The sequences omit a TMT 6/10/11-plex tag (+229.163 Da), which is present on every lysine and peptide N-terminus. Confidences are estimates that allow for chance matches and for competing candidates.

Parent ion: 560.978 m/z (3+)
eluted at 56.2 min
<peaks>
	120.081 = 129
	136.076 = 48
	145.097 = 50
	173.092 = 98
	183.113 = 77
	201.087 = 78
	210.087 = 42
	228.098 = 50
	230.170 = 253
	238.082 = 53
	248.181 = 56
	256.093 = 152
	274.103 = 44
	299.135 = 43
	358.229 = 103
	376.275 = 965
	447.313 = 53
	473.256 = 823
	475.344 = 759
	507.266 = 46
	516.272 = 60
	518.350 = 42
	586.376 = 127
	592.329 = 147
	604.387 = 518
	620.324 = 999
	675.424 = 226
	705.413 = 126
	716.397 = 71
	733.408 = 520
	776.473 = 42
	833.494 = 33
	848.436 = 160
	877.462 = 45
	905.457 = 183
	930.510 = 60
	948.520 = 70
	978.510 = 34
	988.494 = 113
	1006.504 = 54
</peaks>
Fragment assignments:
- y1 +K, 376.275
- y2 +V, 475.344
- y3 +E, 604.387
- y4 +A, 675.424
- y5 +T, 776.473
- y6 +G, 833.494
- y7 +D, 948.520
- b1 +Q, 358.229
- b2 +D, 473.256
- b3 +F, 620.324
- b4 +I, 733.408
- b5 +D, 848.436
- b6 +G, 905.457
- b7 +T, 1006.504
- y3-H2O, 586.376
- y7-H2O, 930.510
- b7-H2O, 988.494
- a3, 592.329
- a4, 705.413
- a6, 877.462
- a7, 978.510
- internal TA-CO, 145.097
- internal TA, 173.092
- internal AE, 201.087
- internal DGT-H2O, 256.093
- internal DGT, 274.103
- immonium F, 120.081
- tag ion, 230.170
Peptide matches:
1. QDFIDGTAEVK (prob. 0.99)
Mods: only the fixed ones; Calculated mass: 1679.9136 Da; From protein: Apolipophorins (apolpp, Q9V496); Position in protein: 2370-2380; Organism: Drosophila melanogaster; Observed mass: 1679.912 Da

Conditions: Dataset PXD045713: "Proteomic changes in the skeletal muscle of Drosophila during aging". Sample species: Drosophila melanogaster. Sample conditions: run type: fraction series; strain: w1118; material: thorax (skeletal muscle), male; mixed conditions: age 1 week and 8 weeks; fraction: 6. The sample was digested using trypsin. Recorded with HCD fragmentation (instrument: Orbitrap Fusion).